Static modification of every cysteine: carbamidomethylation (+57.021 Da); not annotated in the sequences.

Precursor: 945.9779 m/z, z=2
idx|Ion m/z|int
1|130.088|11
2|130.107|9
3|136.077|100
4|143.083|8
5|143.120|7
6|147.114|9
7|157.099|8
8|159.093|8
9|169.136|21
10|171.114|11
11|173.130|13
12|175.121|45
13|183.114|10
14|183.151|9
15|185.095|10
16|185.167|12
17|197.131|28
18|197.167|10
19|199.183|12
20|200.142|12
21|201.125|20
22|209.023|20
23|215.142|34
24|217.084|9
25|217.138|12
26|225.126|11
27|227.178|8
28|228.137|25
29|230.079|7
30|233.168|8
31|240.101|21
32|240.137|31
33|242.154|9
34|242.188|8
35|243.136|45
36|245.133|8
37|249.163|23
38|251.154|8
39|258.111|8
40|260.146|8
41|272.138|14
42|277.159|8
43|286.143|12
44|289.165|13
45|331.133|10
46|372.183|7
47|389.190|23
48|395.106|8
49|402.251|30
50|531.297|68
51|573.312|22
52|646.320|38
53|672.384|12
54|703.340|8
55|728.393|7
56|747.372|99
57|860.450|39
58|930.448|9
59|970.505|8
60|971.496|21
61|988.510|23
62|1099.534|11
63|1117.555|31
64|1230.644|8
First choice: (ac)-KN(deam)IIS(ph)IIENPEN(deam)INR [fair, 75%]; alternatively (ac)-KN(deam)IIS(ph)IIEN(deam)PENINR [speculative, 15%]
Localization is not certain.
Observed mass: 1889.941 Da
What each peak is (first sequence): 143.12 a1 | 171.11 b1 | 175.12 y1 | 272.14 y2-NH3 | 286.14 b2 | 289.17 y2 | 402.25 y3 | 646.32 y5

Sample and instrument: Organism of origin: Borreliella burgdorferi. Conditions of this sample: strain: B31; time: stationary phase; method: Q Exactive.